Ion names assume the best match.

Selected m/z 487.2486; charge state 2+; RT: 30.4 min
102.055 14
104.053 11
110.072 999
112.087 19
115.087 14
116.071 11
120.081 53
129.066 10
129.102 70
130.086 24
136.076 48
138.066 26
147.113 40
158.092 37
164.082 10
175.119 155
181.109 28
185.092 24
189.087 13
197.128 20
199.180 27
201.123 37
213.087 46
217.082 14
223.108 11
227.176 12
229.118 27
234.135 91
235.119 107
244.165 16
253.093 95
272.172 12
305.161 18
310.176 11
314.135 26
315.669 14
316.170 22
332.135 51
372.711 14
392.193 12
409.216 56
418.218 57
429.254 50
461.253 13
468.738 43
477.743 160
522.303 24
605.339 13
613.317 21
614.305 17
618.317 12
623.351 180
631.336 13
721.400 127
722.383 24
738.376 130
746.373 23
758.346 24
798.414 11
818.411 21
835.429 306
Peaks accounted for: 175.119 is y1+ +R, 721.400 is y7+, 253.093 is b2+ +HD, 158.092 is y1-NH3+, 461.253 is y4-NH3+, 818.411 is y8-H2O+, 110.072 is immonium H, 112.087 is immonium R-NH3, 120.081 is immonium F
Putative IDs: {"HDGSVFGVR": "probable, 90%"}
PTMs: none
Calculated monoisotopic mass: 972.4777 Da
Bond coverage: 2 of 8
Protein's organism: Homo sapiens
Neutral mass: 972.483 Da
Residues the ladder does not order: H1-D2, G3-V8

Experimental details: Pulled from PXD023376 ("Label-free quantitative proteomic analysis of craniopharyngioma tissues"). Sample organism: Homo sapiens. Recorded for this sample: material: tumor tissue; clinical group: adamantinomatous craniopharyngioma. Proteins were proteolysed with trypsin. How were the spectra acquired? On Q Exactive Plus, using HCD.